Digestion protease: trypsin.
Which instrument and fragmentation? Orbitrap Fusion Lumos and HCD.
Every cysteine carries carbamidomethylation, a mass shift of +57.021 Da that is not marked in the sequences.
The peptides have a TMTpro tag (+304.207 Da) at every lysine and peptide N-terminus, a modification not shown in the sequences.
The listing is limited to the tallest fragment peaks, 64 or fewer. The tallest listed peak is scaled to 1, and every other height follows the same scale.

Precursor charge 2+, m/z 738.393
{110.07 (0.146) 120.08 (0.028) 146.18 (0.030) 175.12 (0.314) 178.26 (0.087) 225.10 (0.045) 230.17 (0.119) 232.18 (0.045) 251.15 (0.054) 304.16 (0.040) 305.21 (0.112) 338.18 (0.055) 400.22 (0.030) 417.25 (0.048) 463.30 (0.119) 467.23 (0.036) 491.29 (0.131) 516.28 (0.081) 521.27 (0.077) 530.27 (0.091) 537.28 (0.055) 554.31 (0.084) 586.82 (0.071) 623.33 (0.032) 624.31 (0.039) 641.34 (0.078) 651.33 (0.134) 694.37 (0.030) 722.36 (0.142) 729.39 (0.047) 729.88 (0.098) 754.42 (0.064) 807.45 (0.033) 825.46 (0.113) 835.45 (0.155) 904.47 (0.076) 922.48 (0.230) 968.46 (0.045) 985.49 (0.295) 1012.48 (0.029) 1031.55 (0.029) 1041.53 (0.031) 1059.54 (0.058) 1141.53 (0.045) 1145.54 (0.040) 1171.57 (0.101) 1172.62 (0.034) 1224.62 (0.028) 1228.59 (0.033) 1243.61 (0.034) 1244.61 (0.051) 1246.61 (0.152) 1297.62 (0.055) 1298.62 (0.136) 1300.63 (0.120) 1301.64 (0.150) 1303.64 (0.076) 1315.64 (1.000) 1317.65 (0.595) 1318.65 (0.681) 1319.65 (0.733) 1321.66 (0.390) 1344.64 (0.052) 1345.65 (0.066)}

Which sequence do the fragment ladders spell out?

For precursor m/z 738.393 and charge 2+: neutral mass 1474.771 Da.

y ladder as read from the C-terminus, with water plus a proton (19.018) as the base:
y1 175.12: +156.10 = R
y2 304.16: +129.04 = E
y3 417.25: +113.09 = L/I
y4 554.31: +137.06 = H
y5 641.34: +87.03 = S
y6 754.42: +113.08 = L/I
y7 825.46: +71.04 = A
y8 985.49: +160.03 = C(+57.02)
What remains between the final y ion and the whole peptide (MH+)? 490.29 = W with the terminal +304.21

Starting from a proton (1.007), the b series reads from the N-terminus:
b1 491.29: +490.28 = W with the terminal +304.21
b2 651.33: +160.04 = C(+57.02)
b3 722.36: +71.03 = A
b4 835.45: +113.09 = L/I
b5 922.48: +87.03 = S
b6 1059.54: +137.06 = H
b7 1172.62: +113.08 = L/I
The whole peptide (MH+ - H2O) lies 285.15 above the last b ion, matching perhaps E + R, or V + W (order unknown)

Calculated mass 1474.768 Da; matched peptide WCALSHLER. These steps cannot tell L from I.

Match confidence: secure
Fragment assignments: 110.07 imm(H), 175.12 y1, 304.16 y2, 305.21 tag ion, 338.18 int LSH, 400.22 y3-NH3, 417.25 y3, 463.30 a1, 467.23 int SHLE, 491.29 b1, 521.27 b6-H2O++, 530.27 b6++, 537.28 y4-NH3, 554.31 y4, 586.82 b7++, 623.33 a2, 624.31 y5-NH3, 641.34 y5, 651.33 b2, 694.37 a3, 722.36 b3, 729.39 parent-H2O++, 729.88 parent-NH3++, 754.42 y6, 807.45 y7-H2O, 825.46 y7, 835.45 b4, 904.47 b5-H2O, 922.48 b5, 968.46 y8-NH3, 985.49 y8, 1031.55 a6, 1041.53 b6-H2O, 1059.54 b6, 1172.62 b7